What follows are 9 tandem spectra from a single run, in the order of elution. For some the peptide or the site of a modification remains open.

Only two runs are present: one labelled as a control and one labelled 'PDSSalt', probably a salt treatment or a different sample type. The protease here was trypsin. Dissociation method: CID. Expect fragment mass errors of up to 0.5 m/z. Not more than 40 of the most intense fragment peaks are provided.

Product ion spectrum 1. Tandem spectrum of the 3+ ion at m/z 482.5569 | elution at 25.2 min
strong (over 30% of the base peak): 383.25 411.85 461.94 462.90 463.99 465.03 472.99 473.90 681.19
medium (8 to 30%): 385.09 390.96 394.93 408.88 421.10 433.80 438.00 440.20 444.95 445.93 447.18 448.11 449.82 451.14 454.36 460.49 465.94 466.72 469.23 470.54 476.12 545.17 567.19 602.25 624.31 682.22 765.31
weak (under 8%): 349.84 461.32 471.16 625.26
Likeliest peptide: HAPAPAGYGGGDYGR [99%]
Theoretical neutral mass: 1444.6484 Da
Precursor error: +0.3 ppm
Share of listed intensity explained: 29%
Backbone bonds with an ion: 5 of 14
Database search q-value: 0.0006
Peak labels: 383.25 (b8^2+) | 411.85 (b9^2+) | 440.20 (b10^2+) | 451.14 (y9^2+) | 545.17 (b6) | 567.19 (y5) | 602.25 (b7) | 624.31 (y6) | 625.26 (y6 isotope) | 681.19 (y7) | 682.22 (y7 isotope) | 765.31 (b8)

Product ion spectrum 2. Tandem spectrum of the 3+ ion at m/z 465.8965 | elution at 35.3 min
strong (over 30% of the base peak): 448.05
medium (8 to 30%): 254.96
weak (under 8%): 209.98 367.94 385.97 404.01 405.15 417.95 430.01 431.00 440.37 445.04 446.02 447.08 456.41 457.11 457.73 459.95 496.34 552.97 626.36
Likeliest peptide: GSFLDKDEVTER [90%]
Theoretical neutral mass: 1394.6678 Da
Precursor error: -0.1 ppm
Share of listed intensity explained: 4%
Backbone bonds with an ion: 2 of 11
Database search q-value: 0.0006
Peak labels: 417.95 (y10^3+) | 552.97 (y9^2+) | 626.36 (y10^2+)

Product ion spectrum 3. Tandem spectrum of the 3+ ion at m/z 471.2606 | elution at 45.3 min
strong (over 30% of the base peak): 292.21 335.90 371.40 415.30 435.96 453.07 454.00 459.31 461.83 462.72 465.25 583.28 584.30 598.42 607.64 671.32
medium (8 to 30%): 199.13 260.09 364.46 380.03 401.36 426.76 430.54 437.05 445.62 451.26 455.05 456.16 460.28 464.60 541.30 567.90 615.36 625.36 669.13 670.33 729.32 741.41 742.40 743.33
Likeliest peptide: VVETIEASPPEIK [99%]
Theoretical neutral mass: 1410.7606 Da
Precursor error: -0.5 ppm
Share of listed intensity explained: 52%
Backbone bonds with an ion: 6 of 12
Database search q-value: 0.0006
Peak labels: 199.13 (b2) | 260.09 (y2) | 292.21 (y5^2+) | 335.90 (y6^2+) | 371.40 (y7^2+) | 415.30 (b8^2+) | 426.76 (y8-18^2+) | 435.96 (y8^2+) | 465.25 (prec-18^3+) | 567.90 (b11-18^2+) | 583.28 (y5) | 584.30 (y5 isotope) | 607.64 (y11^2+) | 670.33 (y6) | 671.32 (b6) | 741.41 (y7) | 742.40 (b7) | 743.33 (b7 isotope)

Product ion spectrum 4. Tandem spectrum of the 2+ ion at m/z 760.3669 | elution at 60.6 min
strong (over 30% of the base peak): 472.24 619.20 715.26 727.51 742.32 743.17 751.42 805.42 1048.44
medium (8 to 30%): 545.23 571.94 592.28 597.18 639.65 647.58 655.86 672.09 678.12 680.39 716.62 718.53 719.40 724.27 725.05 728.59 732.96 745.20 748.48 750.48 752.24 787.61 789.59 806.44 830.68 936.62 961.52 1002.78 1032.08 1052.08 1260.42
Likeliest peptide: SNEDLGVGEFPDLK [99%]
Theoretical neutral mass: 1518.7202 Da
Precursor error: -0.6 ppm
Share of listed intensity explained: 41%
Backbone bonds with an ion: 6 of 13
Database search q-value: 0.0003
Peak labels: 472.24 (y4) | 619.20 (y5) | 715.26 (b7) | 748.48 (y6) | 751.42 (prec-18^2+) | 805.42 (y7) | 806.44 (y7 isotope) | 961.52 (y9) | 1048.44 (b10) | 1260.42 (b12)

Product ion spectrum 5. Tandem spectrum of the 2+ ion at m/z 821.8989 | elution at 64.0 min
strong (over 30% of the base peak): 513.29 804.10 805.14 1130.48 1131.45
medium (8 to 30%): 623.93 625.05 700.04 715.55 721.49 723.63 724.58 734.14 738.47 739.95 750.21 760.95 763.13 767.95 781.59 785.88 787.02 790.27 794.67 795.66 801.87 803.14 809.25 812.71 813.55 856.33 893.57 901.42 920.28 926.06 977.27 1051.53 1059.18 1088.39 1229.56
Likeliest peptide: SLAAAVPLAVDGENSDN [90%]
Theoretical neutral mass: 1641.7846 Da
Precursor error: -0.8 ppm
Share of listed intensity explained: 30%
Backbone bonds with an ion: 4 of 16
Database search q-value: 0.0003
Peak labels: 513.29 (b6) | 750.21 (y7) | 893.57 (b10) | 920.28 (y9) | 1130.48 (y11) | 1131.45 (y11 isotope) | 1229.56 (y12)

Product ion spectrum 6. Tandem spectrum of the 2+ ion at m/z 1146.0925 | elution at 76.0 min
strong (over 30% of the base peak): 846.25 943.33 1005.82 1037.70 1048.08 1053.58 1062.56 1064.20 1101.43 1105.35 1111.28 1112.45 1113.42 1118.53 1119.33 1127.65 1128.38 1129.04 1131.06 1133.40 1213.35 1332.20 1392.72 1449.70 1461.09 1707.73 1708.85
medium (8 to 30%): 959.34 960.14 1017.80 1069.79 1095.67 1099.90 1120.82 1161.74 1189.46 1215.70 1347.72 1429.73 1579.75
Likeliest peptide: VTVANVEEGGQFTISGAEEILK [60%]; or something else [40%]
Peak labels: 846.25 (y8) | 959.34 (y9) | 1189.46 (y11-18) | 1392.72 (y13) | 1449.70 (y14) | 1707.73 (y16) | 1708.85 (y16 isotope)

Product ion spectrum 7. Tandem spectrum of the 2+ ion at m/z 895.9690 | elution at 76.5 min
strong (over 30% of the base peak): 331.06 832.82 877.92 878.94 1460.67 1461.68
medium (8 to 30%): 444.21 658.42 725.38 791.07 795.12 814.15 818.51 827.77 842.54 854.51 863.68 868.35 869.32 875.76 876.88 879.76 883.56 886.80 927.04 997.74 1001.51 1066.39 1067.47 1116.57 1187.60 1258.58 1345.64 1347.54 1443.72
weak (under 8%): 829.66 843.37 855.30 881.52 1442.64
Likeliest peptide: ANFLSAADFEPALIPSK [99%]
Theoretical neutral mass: 1789.9251 Da
Precursor error: -0.9 ppm
Share of listed intensity explained: 53%
Backbone bonds with an ion: 9 of 16
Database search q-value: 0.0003
Peak labels: 331.06 (y3) | 444.21 (y4) | 725.38 (y7) | 854.51 (y8) | 886.80 (prec-18^2+) | 1001.51 (y9) | 1066.39 (b10) | 1116.57 (y10) | 1187.60 (y11) | 1258.58 (y12) | 1345.64 (y13) | 1347.54 (b13) | 1442.64 (b14-18) | 1443.72 (b14-17) | 1460.67 (b14) | 1461.68 (b14 isotope)

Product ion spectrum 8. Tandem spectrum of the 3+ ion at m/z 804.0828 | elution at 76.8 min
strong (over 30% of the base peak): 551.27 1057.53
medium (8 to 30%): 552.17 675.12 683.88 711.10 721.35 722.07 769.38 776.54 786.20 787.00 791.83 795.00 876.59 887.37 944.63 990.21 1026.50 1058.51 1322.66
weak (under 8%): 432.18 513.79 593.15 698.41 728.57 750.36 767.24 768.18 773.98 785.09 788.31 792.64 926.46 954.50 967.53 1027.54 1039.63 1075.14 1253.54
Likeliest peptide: AVGSC(cam)APGELLESLPAGAAGVAGLSR [60%]; or something else [40%]
Peak labels: 432.18 (y4) | 513.79 (y12^2+) | 683.88 (b14-18^2+) | 791.83 (y17^2+) | 876.59 (b19^2+) | 954.50 (b21^2+) | 990.21 (b22^2+) | 1026.50 (y12) | 1039.63 (y22-18^2+) | 1075.14 (b24^2+) | 1253.54 (b13-18)

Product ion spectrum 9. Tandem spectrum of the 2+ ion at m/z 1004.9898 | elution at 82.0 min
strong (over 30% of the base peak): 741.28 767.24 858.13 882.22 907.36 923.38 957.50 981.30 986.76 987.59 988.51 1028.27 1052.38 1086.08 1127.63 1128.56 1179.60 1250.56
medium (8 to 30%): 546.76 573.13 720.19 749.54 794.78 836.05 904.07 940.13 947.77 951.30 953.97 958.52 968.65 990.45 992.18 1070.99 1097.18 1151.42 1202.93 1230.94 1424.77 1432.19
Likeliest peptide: (ac)-ATASLSSVVVAVDGSEESMK [90%]
Theoretical neutral mass: 2007.9671 Da
Precursor error: -1.0 ppm
Share of listed intensity explained: 44%
Backbone bonds with an ion: 7 of 19
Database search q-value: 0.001
Peak labels: 573.13 (b6) | 741.28 (b8-18) | 767.24 (y7) | 858.13 (b9) | 882.22 (y8) | 957.50 (b10) | 958.52 (b10 isotope) | 981.30 (y9) | 1028.27 (b11) | 1052.38 (y10) | 1127.63 (b12) | 1128.56 (b12 isotope) | 1151.42 (y11) | 1250.56 (y12)